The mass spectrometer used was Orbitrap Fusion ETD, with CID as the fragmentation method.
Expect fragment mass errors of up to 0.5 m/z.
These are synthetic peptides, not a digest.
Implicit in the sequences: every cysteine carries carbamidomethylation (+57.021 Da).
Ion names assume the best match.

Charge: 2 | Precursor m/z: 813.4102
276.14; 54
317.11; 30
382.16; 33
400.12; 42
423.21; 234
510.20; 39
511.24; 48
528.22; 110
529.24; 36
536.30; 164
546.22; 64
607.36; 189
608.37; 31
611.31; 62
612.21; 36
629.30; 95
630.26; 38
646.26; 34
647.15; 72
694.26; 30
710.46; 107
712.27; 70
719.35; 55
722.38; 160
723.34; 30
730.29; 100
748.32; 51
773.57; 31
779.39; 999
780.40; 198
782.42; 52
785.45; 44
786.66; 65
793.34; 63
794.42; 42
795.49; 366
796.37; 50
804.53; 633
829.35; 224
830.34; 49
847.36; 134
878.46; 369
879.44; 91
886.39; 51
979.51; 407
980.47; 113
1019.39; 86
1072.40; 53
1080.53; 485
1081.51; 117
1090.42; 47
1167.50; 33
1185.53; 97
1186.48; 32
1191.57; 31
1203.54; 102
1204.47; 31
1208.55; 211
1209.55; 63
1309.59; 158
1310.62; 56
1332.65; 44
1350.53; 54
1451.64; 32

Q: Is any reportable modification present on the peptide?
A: No, none.

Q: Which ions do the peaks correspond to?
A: 276.14 (y2); 423.21 (y3); 536.30 (y4); 607.36 (y5); 722.38 (y6); 779.39 (y7); 878.46 (y8); 979.51 (y9); 1080.53 (y10); 1208.55 (y11); 1309.59 (y12); 719.35 (y14^2+); 317.11 (b4); 546.22 (b6); 647.15 (b7); 748.32 (b8); 847.36 (b9); 1019.39 (b11); 1090.42 (b12); 1203.54 (b13); 1350.53 (b14); 1451.64 (b15); 1191.57 (y11-NH3); 710.46 (y14-H2O^2+); 400.12 (b5-H2O); 528.22 (b6-H2O); 629.30 (b7-H2O); 730.29 (b8-H2O); 829.35 (b9-H2O); 886.39 (b10-H2O); 1072.40 (b12-H2O); 1185.53 (b13-H2O); 1332.65 (b14-H2O); 804.53 (p-H2O^2+); 608.37 (y5 isotope); 723.34 (y6 isotope); 780.40 (y7 isotope); 879.44 (y8 isotope); 980.47 (y9 isotope); 1081.51 (y10 isotope); 1204.47 (b13 isotope); 1209.55 (y11 isotope); 1310.62 (y12 isotope)

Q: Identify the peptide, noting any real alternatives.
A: TSGATQTTVGDALFTR
Confidence: 0.99

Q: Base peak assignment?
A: The m/z 779.39 peak is y7, meaning the last 7 residues (GDALFTR), charge 1+.

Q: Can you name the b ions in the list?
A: b4, b6, b7, b8, b9, b11, b12, b13, b14 and b15.

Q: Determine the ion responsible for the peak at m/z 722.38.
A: You are looking at y6 at m/z 722.38, which corresponds to the last 6 residues (DALFTR), charge 1+.

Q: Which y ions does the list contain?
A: y2, y3, y4, y5, y6, y7, y8, y9, y10, y11, y12 and y14.